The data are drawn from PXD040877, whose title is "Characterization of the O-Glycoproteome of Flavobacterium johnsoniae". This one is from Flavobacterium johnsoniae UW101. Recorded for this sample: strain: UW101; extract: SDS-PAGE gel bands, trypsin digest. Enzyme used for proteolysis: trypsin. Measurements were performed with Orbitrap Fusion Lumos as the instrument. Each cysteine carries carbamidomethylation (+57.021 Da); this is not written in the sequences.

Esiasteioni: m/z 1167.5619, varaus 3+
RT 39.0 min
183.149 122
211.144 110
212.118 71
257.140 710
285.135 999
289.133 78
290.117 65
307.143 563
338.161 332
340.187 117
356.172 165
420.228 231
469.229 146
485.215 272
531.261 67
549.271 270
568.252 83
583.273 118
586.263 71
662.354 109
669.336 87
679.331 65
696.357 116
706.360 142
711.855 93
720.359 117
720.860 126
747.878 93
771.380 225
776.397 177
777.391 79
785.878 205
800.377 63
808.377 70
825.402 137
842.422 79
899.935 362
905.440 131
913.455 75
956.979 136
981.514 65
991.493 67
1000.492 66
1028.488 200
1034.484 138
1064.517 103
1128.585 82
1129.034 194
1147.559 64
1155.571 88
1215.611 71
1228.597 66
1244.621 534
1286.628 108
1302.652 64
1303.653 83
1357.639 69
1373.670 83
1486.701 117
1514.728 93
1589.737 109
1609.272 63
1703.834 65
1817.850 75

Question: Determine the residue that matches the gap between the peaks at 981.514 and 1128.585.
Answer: Observed 147.071, residue mass 147.068, matched to phenylalanine (F).

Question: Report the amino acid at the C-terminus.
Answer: Lysine, written K.

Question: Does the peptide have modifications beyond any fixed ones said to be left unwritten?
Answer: No.

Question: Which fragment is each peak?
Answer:
183.149  int PL-28
211.144  int PL
257.140  a2
285.135  b2
289.133  y2-18
290.117  y2-17
307.143  y2
338.161  b3-18
340.187  int EPI
356.172  b3
420.228  y3
469.229  int EEPI
485.215  b4
531.261  y4-18
549.271  y4
568.252  b5-18
583.273  int PIEEN
586.263  b5
662.354  y5
669.336  int PLFSSH
696.357  int PIEENI
720.359  b13^2
720.860  b13^2 13C
771.380  b7
776.397  y6
785.878  b14^2
842.422  b15^2
899.935  b16^2
905.440  y7
981.514  b9
1034.484  y8
1064.517  b19^2
1128.585  b10
1129.034  b20^2
1147.559  y9
1215.611  b11
1244.621  y10
1302.652  b12
1303.653  b12 13C
1373.670  y11
1589.737  y13
1817.850  y15

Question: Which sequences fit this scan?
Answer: {"HFAETGKPLFSSHMIDLSEEPIEENIEICK": "confident"}

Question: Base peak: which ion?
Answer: m/z 285.135 is assigned as b2, that is, the first 2 residues (HF), charge 1+.

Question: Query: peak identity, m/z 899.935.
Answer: m/z 899.935 is due to b16^2, that is, the first 16 residues (HFAETGKPLFSSHMID), charge 2+.

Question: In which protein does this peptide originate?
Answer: Fructose-bisphosphate aldolase (Fjoh_1463, A5FJW7), residues 126 to 155.